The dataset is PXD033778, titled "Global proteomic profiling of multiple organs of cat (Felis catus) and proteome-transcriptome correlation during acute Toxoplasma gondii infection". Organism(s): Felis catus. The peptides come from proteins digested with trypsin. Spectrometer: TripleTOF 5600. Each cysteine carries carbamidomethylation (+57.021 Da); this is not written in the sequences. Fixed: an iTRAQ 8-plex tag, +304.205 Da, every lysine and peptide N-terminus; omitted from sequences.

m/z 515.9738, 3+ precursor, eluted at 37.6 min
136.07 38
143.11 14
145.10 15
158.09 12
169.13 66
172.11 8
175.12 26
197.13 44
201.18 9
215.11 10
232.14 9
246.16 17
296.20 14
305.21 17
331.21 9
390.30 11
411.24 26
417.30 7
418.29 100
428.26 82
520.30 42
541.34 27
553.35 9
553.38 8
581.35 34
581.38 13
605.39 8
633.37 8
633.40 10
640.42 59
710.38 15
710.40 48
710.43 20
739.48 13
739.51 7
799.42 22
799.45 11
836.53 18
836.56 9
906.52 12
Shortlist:
* LYEPVVIPVGR, probability 99%
Formula: C66[13C]7H120N17[15N]O18
Theoretical neutral mass: 1544.9233 Da
Backbone bonds with an ion: 10 of 10
Protein match: Neutrophil cytosolic factor 2 (NCF2, A0ABI7WDA0)
Protein positions: 171-181
Fragment ions:
136.07  immonium Y
158.09  y1-NH3+
169.13  internal PV-CO
175.12  y1+
197.13  internal PV
215.11  y2-NH3+
232.14  y2+
296.20  internal PVV
331.21  y3+
390.30  a1+
411.24  y4-NH3+
418.29  b1+
428.26  y4+
541.34  y5+
581.35  b2+
640.42  y6+
710.40  b3+
739.48  y7+
836.53  y8+
906.52  b5+